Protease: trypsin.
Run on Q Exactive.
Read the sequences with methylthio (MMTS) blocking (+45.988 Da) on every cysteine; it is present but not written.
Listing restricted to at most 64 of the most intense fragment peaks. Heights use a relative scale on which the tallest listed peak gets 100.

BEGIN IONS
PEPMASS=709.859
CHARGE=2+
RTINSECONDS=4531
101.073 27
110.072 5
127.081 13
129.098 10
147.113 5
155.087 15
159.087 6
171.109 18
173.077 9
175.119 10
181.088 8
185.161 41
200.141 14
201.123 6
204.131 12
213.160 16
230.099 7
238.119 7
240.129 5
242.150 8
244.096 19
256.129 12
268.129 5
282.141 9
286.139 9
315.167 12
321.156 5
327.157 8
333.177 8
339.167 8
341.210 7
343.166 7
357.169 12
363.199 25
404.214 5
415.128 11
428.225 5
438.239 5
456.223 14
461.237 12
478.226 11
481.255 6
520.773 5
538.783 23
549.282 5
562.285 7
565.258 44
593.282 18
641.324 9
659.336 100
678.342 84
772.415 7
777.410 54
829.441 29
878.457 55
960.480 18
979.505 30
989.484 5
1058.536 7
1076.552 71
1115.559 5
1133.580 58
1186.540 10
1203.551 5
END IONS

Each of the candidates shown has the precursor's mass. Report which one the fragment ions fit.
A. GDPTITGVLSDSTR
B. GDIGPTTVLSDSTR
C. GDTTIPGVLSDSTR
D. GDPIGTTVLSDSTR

B; GDIGPTTVLSDSTR. Per candidate, the matched b and y ions number 6 for A, 12 for B, 6 for C and 8 for D.

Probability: 0.99
Peaks accounted for:
* 175.119 = y1
* 363.199 = y3
* 478.226 = y4
* 565.258 = y5
* 678.342 = y6
* 777.410 = y7
* 878.457 = y8
* 979.505 = y9
* 1076.552 = y10
* 538.783 = y10^2
* 1133.580 = y11
* 286.139 = b3
* 481.255 = y9-18^2
* 1115.559 = y11-18
* 268.129 = b3-18
* 201.123 = internal TV
* 213.160 = internal VL
* 238.119 = internal GPT-18
* 256.129 = internal GPT